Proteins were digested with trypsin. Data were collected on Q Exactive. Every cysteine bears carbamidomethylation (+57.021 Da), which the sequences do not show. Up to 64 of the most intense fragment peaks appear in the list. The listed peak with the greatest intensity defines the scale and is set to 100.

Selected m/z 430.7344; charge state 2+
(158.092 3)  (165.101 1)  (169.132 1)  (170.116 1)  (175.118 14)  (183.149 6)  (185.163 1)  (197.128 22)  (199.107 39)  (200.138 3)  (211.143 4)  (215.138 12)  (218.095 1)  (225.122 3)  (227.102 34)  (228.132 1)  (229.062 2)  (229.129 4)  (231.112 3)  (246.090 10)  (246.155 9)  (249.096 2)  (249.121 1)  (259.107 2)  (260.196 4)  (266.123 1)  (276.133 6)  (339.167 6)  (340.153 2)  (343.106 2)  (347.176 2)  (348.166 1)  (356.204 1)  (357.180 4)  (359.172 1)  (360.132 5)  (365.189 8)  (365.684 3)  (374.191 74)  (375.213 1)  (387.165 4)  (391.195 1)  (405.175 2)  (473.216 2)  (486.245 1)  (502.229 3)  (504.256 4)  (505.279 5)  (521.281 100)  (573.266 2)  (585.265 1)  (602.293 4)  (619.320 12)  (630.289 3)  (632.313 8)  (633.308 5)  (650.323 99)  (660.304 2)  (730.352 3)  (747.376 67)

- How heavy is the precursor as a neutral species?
  A neutral mass of 859.454 Da follows from (m/z − 1.00728) × 2.

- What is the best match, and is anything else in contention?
  IPEFQAR, probability 0.99

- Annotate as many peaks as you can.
  * 158.092 = y1-NH3+
* 175.118 = y1+
* 183.149 = a2+
* 199.107 = internal PE-CO
* 211.143 = b2+
* 227.102 = internal PE
* 229.129 = y2-NH3+
* 246.155 = y2+
* 276.133 = internal FQ
* 356.204 = y3-H2O+
* 365.189 = y6-H2O++
* 374.191 = y6++
* 387.165 = internal EFQ-H2O
* 405.175 = internal EFQ
* 502.229 = internal PEFQ
* 504.256 = y4-NH3+
* 521.281 = y4+
* 573.266 = internal PEFQA
* 632.313 = y5-H2O+
* 650.323 = y5+
* 730.352 = y6-NH3+
* 747.376 = y6+